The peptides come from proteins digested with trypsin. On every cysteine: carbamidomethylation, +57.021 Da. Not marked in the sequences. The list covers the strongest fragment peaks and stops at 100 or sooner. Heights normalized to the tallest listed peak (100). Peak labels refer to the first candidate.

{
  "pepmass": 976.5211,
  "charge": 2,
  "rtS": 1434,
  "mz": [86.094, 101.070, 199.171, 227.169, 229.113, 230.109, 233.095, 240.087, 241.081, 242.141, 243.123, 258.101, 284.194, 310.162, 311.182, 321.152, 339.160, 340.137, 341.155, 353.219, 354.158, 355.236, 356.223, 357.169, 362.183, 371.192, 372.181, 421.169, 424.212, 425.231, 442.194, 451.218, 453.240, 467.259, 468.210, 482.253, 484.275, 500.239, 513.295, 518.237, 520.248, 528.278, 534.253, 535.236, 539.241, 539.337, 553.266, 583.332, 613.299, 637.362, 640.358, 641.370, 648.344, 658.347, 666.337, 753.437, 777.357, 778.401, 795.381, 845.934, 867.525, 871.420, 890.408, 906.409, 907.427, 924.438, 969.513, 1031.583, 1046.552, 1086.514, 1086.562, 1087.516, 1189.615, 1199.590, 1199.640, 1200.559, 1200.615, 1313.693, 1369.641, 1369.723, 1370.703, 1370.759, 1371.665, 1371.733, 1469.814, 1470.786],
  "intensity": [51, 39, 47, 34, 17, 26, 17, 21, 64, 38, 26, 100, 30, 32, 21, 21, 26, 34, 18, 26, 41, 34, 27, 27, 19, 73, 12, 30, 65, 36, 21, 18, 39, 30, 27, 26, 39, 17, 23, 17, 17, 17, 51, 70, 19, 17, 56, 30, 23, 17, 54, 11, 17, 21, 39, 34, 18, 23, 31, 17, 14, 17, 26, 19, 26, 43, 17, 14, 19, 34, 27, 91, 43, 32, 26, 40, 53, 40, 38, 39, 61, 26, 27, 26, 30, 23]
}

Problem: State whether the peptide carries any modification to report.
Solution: Negative.

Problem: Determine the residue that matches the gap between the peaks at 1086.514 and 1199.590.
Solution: The spacing of 113.076 matches leucine or isoleucine (L/I), whose residue mass is 113.084.

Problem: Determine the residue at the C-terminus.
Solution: Lysine [K].

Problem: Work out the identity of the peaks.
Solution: 424.212 (y3), 553.266 (y4), 666.337 (y5), 795.381 (y6), 1086.514 (y8), 1199.590 (y9), 1369.723 (y11), 355.236 (b3), 484.275 (b4), 640.358 (b6), 753.437 (b7), 648.344 (y5-H2O), 906.409 (y7-NH3), 535.236 (y8-NH3^2), 467.259 (b4-NH3), 284.194 (int GIL), 371.192 (int LQE), 421.169 (int YQE), 534.253 (int LYQE), 86.094 (Imm-L/I), 101.070 (Imm-Q)

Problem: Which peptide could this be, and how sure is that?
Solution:
1. ILQEVGILYQELENYK | almost certain, 99%

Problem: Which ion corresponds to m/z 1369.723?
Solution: The signal at m/z 1369.723 is annotated y11: the last 11 residues (GILYQELENYK), charge 1+.